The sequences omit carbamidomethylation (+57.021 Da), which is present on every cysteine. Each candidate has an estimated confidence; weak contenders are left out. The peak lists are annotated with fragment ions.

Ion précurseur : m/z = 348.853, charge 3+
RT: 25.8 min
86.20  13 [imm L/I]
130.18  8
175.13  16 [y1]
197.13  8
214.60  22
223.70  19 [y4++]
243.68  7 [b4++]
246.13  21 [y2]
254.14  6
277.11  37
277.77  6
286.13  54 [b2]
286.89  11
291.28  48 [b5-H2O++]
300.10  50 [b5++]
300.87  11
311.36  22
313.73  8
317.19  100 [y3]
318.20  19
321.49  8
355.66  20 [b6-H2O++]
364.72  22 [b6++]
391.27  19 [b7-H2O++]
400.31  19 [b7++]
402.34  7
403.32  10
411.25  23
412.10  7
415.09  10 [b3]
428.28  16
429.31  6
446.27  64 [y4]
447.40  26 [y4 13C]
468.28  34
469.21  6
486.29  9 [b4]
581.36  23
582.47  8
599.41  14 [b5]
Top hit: EREALEAAR (99%)
Mods: none
Explained intensity: 64%
Source protein: Unconventional myosin-IXb (MYO9B, Q13459)
Position in protein: 1058-1066
Species: Homo sapiens
Residues the ladder does not order: E1-R2

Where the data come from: Taxonomy: Homo sapiens. The study looks for nuclear binding partners of the oncogenic p73 isoform ΔNp73α in keratinocytes transformed by beta-HPV type 38 E6/E7 (38HK). Tandem affinity purification of nuclear extracts from 38HK stably expressing ΔNp73α-TAP was compared with cells expressing the TAP tag alone as a negative control. Sample details: strain: 38HK (HPV38 E6/E7-transformed keratinocytes); material: nuclear protein extract; extract: tandem affinity purification (IgG then calmodulin). Enzyme used for proteolysis: trypsin. The instrument in this experiment was LTQ Orbitrap Elite; ions were fragmented by CID. Fragment m/z values are accurate only to about 0.5.